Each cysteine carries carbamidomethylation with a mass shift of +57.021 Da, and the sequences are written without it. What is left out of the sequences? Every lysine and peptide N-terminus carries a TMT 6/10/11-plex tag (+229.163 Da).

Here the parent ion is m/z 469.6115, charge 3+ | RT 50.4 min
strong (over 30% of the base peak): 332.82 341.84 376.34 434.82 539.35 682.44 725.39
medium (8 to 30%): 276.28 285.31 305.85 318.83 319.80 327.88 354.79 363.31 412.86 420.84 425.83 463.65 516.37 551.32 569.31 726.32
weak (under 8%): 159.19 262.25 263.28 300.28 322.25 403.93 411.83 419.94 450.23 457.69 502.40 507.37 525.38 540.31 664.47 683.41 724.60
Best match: THTIWYK (confidence 95%)
Mods: only the fixed ones
Calculated monoisotopic mass: 1405.8124 Da
Intensity explained: 74%
Cleavages seen: 4 of 6
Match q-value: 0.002
Order not fixed by the main ion series: T1-T3
Assigned peaks: 376.34: y1 | 539.35: y2 | 725.39: y3 | 363.31: y3++ | 419.94: y4++ | 569.31: b3 | 285.31: b3++ | 682.44: b4 | 341.84: b4++ | 434.82: b5++ | 516.37: b6++ | 450.23: b2-H2O | 551.32: b3-H2O | 664.47: b4-H2O | 332.82: b4-H2O++ | 425.83: b5-H2O++ | 507.37: b6-H2O++ | 463.65: prec-H2O+++ | 159.19: imm(W) | 540.31: y2 13C | 683.41: b4 13C | 726.32: y3 13C

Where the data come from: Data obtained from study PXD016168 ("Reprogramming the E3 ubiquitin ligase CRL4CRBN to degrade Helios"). The origin of the sample is Homo sapiens. The sample: run type: fraction series; strain: Jurkat; material: cells; health: T-cell acute lymphoblastic leukemia cell line; time: 4 hours; tmt channels: vehicle (DMSO) x3, ALV1 1 µM, ALV2 1 µM; fraction: 5. Digested with trypsin. Fragmentation by CID; spectra measured on Orbitrap Fusion Lumos. The fragment scans are low resolution (about ±0.5 m/z).